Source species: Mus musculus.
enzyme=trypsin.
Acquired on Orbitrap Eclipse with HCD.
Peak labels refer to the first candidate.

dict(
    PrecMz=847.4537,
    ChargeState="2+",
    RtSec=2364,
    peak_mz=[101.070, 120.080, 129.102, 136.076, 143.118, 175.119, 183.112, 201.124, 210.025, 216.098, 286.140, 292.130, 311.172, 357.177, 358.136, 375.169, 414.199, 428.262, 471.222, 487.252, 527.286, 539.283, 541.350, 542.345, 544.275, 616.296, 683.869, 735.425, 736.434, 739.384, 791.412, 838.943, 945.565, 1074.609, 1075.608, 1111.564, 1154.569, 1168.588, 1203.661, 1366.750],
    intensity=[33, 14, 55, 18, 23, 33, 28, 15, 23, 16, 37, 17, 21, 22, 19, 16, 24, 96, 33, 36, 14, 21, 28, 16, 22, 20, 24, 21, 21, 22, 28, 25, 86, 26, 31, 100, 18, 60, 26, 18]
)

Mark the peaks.
y1 +R: 175.12
y4 +PGV: 428.26
y5 +L: 541.35
y6 +H(cam): 735.43
y8 +PI: 945.57
y9 +E: 1074.61
b2 +LS: 201.12
b2-H2O: 183.11
b3-H2O: 311.17
prec-NH3 2+: 838.94
immonium Q: 101.07
immonium Y: 136.08
y9 M+1: 1075.61

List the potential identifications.
LSQYQEPIH(cam)LPGVR (90%)

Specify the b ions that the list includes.
b2.

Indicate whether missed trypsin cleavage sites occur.
Count: 0.

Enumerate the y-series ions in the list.
y1, y4, y5, y6, y8 and y9.

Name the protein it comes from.
Propionyl-CoA carboxylase alpha chain, mitochondrial (Pcca, Q91ZA3), residues 413 to 426.